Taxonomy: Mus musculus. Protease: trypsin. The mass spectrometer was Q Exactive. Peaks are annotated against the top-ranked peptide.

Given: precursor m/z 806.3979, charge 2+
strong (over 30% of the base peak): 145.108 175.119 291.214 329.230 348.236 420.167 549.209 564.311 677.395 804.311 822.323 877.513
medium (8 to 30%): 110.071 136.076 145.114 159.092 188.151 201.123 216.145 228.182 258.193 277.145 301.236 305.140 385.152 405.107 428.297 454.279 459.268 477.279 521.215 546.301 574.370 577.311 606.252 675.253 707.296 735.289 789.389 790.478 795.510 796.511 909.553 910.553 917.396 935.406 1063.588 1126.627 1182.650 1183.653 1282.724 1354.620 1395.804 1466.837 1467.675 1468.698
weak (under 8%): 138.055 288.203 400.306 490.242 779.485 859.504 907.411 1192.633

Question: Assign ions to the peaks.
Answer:
- 291.214: y1 +K[+144.1021]
- 348.236: y2 +G
- 477.279: y3 +E
- 564.311: y4 +S
- 677.395: y5 +I
- 790.478: y6 +I
- 877.513: y7 +S
- 1063.588: y8 +W
- 1192.633: y9 +E
- 305.140: b1 +[+144.1021]-C[+57.0215]
- 420.167: b2 +D
- 549.209: b3 +E
- 735.289: b4 +W
- 822.323: b5 +S
- 935.406: b6 +I
- 459.268: y3-H2O
- 546.301: y4-H2O
- 859.504: y7-H2O
- 804.311: b5-H2O
- 917.396: b6-H2O
- 277.145: a1
- 521.215: a3
- 707.296: a4
- 907.411: a6
- 201.123: int SI
- 159.092: W immonium
- 145.108: tag ion

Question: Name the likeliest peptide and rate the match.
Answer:
1) [+144.1021]-C[+57.0215]DEWSIISEGK[+144.1021] (0.99)

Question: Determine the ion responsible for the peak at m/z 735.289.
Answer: The identity of the m/z 735.289 peak is b4: the first 4 residues (CDEW), charge 1+.

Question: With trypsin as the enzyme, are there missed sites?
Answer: The peptide contains none.

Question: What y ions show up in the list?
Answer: y1, y2, y3, y4, y5, y6, y7, y8 and y9.

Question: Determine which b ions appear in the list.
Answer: b1, b2, b3, b4, b5 and b6.